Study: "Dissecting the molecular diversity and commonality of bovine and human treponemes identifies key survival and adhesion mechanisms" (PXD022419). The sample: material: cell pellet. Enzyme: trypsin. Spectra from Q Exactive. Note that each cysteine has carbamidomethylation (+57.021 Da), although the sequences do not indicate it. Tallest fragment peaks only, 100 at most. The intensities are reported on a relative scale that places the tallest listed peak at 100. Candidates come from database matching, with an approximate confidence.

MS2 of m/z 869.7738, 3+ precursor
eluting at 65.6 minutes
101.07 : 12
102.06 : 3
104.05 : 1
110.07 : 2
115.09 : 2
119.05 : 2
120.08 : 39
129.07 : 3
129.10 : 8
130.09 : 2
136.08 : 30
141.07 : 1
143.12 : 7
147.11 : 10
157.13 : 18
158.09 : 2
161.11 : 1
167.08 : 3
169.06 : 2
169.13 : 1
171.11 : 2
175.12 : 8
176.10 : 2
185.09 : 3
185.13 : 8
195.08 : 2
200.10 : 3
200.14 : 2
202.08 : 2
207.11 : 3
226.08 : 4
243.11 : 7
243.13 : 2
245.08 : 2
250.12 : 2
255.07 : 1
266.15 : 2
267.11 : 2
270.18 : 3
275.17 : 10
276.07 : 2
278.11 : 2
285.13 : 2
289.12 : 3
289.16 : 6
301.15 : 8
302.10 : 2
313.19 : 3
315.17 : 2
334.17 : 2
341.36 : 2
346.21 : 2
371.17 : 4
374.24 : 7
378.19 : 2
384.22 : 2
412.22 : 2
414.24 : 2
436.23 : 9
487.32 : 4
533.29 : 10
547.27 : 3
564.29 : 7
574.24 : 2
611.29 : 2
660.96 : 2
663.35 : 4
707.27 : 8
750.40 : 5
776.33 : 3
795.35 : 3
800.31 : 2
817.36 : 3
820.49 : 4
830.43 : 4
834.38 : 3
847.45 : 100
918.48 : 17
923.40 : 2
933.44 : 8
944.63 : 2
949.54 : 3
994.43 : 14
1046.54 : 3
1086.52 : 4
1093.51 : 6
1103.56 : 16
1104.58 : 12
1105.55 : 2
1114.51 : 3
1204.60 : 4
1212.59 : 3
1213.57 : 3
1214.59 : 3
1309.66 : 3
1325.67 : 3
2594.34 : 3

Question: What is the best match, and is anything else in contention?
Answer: {"AIENQMFVVAVNSTGQAPSVQFGGR": "99%"}

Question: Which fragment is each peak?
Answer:
ion	m/z
y1 +R	175.12
y3 +GG	289.16
y4 +F	436.23
y5 +Q	564.29
y6 +V	663.35
y7 +S	750.40
y8 +P	847.45
y9 +A	918.48
y10 +Q	1046.54
y12 +TG	1204.60
b2 +AI	185.13
b7	834.38
b8 +V	933.44
b10 +VA	1103.56
y1-NH3	158.09
y5-NH3	547.27
y8-NH3	830.43
b7-NH3	817.36
b10-NH3	1086.52
a2	157.13
internal VA-CO	143.12
internal PS-H2O	167.08
internal VA	171.11
internal PS	185.09
internal QA	200.10
internal NQ	243.11
internal IE	243.13
internal VVA	270.18
internal VNS	301.15
internal SVQ	315.17
internal FVV	346.21
internal MFV	378.19
internal VAVN	384.22
immonium Q	101.07
immonium E	102.06
immonium M	104.05
immonium F	120.08

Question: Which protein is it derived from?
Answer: Carbon-nitrogen family hydrolase (FUT82_01135, A0AAE6IRZ9, Treponema phagedenis), residues 186 to 210 (shared; other genes: 1).

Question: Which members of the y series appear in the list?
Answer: y1, y3, y4, y5, y6, y7, y8, y9, y10 and y12.

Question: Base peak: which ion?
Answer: Peak at m/z 847.45, assigned y8: the last 8 residues (PSVQFGGR), charge 1+.

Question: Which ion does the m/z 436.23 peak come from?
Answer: For m/z 436.23, the assignment is y4: the last 4 residues (FGGR), charge 1+.